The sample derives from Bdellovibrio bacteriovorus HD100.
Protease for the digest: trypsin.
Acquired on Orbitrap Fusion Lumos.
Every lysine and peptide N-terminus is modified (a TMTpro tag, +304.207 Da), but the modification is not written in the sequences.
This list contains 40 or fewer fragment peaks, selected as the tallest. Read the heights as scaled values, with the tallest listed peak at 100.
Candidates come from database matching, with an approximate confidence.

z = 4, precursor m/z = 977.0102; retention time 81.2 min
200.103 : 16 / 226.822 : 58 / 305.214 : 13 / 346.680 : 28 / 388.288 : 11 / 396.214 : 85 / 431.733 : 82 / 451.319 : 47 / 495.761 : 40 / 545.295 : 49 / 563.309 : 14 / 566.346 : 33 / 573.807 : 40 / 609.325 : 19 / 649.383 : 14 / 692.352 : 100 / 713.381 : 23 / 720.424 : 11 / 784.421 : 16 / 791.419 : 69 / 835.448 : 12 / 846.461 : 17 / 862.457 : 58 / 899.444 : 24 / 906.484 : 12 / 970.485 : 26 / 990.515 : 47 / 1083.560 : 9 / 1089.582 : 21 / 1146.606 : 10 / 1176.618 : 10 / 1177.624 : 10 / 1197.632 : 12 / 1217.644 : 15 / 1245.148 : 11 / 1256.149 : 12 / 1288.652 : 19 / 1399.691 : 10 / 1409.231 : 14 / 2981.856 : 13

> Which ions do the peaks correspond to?
200.103 -> internal-AQ; 305.214 -> intact tag; 451.319 -> y1; 545.295 -> b3-H2O; 563.309 -> b3; 566.346 -> y2; 649.383 -> y3-CH4SO; 692.352 -> b4; 713.381 -> y3; 720.424 -> y4-CH4SO; 784.421 -> y4; 791.419 -> b5; 835.448 -> y5-CH4SO; 862.457 -> b6; 899.444 -> y5; 906.484 -> y6-CH4SO; 970.485 -> y6; 990.515 -> b7; 1083.560 -> y7; 1089.582 -> b8; 1146.606 -> b9; 1217.644 -> b10; 1245.148 -> b19-NH3^2; 1399.691 -> y10

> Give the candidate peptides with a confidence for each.
GSNEVAQVGAISANNDKEIGQMLADAM(ox)DK (0.99)

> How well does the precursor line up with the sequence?
theoretical_mz=977.0105; error=-0.3 ppm.

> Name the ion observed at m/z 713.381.
The peak at m/z 713.381 comes from y3, that is, the last 3 residues (MDK), charge 1+.

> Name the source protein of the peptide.
Chaperonin GroEL (groEL, Q6MRI1), residues 139 to 167.